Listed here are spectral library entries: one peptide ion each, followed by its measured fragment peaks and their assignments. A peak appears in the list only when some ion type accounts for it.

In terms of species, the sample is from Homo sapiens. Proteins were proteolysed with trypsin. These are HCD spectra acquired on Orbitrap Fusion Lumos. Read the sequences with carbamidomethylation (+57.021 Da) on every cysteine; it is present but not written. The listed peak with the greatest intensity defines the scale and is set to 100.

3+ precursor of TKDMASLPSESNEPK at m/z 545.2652
129.10 (int. 100) [y1-H2O];
130.09 (int. 15) [y1-NH3];
147.11 (int. 20) [y1];
226.16 (int. 6) [y2-H2O];
244.17 (int. 40) [y2];
318.11 (int. 6) [internal DMA];
345.18 (int. 7) [b3];
355.20 (int. 6) [y3-H2O];
444.21 (int. 37) [y8^2];
487.25 (int. 5) [y4];
574.29 (int. 11) [y5];
634.29 (int. 18) [b6];
644.26 (int. 8) [internal PSESNE];
703.33 (int. 14) [y6];
729.37 (int. 8) [b7-H2O];
790.36 (int. 47) [y7];
869.40 (int. 9) [y8-H2O];
887.41 (int. 41) [y8]
Reliability: 99%

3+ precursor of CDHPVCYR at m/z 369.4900
110.07 (int. 86) [H immonium];
112.09 (int. 12) [R-NH3 immonium];
133.04 (int. 38) [a1];
136.08 (int. 51) [Y immonium];
158.09 (int. 16) [y1-NH3];
175.12 (int. 100) [y1];
320.17 (int. 14) [y2-H2O];
338.18 (int. 30) [y2];
347.68 (int. 8) [y5^2];
413.13 (int. 9) [b3];
481.19 (int. 15) [y3-NH3];
498.21 (int. 47) [y3];
597.28 (int. 19) [y4];
694.34 (int. 48) [y5]
Reliability: 99%